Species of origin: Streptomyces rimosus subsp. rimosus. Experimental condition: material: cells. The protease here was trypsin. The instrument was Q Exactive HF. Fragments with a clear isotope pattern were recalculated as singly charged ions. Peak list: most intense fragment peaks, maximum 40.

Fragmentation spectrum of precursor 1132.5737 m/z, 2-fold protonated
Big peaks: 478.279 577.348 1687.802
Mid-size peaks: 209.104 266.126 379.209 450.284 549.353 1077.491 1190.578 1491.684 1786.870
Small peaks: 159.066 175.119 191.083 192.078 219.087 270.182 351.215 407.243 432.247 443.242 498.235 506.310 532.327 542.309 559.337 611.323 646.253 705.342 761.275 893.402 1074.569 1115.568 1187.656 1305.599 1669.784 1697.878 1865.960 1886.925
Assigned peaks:
432.247  y4
705.342  y7 +SAD
893.402  y9 +GM
1077.491  y11 +PS
1190.578  y12 +L
1305.599  y13 +D
1491.684  y14 +W
1687.802  y16 +PV
1786.870  y17 +V
209.104  b2 +AH
266.126  b3 +G
379.209  b4 +L
478.279  b5 +V
577.348  b6 +V
1074.569  b10
1187.656  b11 +L
1669.784  y16-H2O
559.337  b6-H2O
351.215  a4
450.284  a5
549.353  a6
270.182  int(GLV)
407.243  int(HGLV)
498.235  int(PVWD)
611.323  int(PVWDL)
Top hit: AHGLVVPVWDLPSGMSADDVAK (confident, 99%)
Mods: none | Theoretical neutral mass: 2263.1307 Da | Mass error: +0.9 ppm | Matched intensity: 88% | Source protein: Preprotein translocase subunit SecA (SRIMR7_19080, A0ABY3Z1X5) | Organism: Streptomyces rimosus | Measured neutral mass: 2263.133 Da | Order not fixed by the main ion series: A1-H2, P7-V8, P12-S13, G14-M15, S16-D18, D19-K22